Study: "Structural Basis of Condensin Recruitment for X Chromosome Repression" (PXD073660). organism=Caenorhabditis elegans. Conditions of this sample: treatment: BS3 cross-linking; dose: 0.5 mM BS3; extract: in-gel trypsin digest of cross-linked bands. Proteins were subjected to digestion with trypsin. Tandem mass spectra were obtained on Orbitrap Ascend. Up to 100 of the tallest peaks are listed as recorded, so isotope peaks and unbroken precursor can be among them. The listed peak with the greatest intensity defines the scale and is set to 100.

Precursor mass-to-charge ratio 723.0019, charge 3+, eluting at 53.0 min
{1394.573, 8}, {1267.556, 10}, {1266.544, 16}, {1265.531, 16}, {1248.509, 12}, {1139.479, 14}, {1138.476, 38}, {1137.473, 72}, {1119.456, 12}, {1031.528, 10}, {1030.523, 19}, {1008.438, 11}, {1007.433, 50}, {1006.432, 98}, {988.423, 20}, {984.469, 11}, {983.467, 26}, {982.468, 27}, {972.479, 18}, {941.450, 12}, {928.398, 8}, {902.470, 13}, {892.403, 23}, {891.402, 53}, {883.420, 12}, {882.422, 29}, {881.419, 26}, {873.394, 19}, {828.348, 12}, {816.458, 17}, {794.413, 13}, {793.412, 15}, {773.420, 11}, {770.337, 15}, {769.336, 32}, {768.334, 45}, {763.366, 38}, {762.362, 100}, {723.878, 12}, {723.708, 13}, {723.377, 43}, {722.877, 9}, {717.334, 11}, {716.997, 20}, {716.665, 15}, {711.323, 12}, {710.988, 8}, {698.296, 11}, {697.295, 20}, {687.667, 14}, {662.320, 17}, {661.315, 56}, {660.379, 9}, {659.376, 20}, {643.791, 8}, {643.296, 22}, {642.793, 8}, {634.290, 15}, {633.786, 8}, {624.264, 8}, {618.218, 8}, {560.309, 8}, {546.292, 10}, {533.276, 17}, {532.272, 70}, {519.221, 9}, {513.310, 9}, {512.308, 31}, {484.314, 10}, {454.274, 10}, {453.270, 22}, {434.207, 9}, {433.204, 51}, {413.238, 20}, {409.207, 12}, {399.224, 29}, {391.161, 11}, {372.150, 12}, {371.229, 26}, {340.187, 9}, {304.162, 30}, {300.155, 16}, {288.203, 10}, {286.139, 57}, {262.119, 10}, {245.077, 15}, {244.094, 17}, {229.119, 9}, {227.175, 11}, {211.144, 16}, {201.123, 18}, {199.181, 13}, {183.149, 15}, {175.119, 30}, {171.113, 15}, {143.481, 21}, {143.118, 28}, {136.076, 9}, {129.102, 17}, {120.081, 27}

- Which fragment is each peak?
  120.081 immonium F, 143.118 a2, 171.113 b2, 175.119 y1, 199.181 int. IL-CO, 201.123 int. DI-CO, 227.175 int. IL, 229.119 int. DI, 244.094 int. NE, 245.077 int. DE, 262.119 int. FN, 286.139 b3, 300.155 int. ADI, 304.162 y2, 371.229 a4, 372.150 int. NEQ, 391.161 int. FNE, 399.224 b4, 413.238 int. ADIL, 433.204 y3, 434.207 y3 13C, 484.314 a5, 512.308 b5, 513.310 b5 13C, 519.221 int. FNEQ, 532.272 y4, 533.276 y4 13C, 624.264 y10-H2O^2, 659.376 b6, 660.379 b6 13C, 661.315 y5, 662.320 y5 13C, 762.362 y6, 763.366 y6 13C, 773.420 b7, 828.348 y13^2, 873.394 y7-H2O, 891.402 y7, 892.403 y7 13C, 902.470 b8, 988.423 y8-H2O, 1006.432 y8, 1007.433 y8 13C, 1008.438 y8 13C2, 1030.523 b9, 1031.528 b9 13C, 1119.456 y9-H2O, 1137.473 y9, 1138.476 y9 13C, 1139.479 y9 13C2, 1248.509 y10-NH3, 1265.531 y10, 1266.544 y10 13C, 1267.556 y10 13C2, 1394.573 y11

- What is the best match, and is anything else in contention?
  VADILFNEQMDETEVEER, confident

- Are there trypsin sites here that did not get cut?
  No site was missed.

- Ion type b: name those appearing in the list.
  b2, b3, b4, b5, b6, b7, b8 and b9.

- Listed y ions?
  y1, y2, y3, y4, y5, y6, y7, y8, y9, y10, y11 and y13.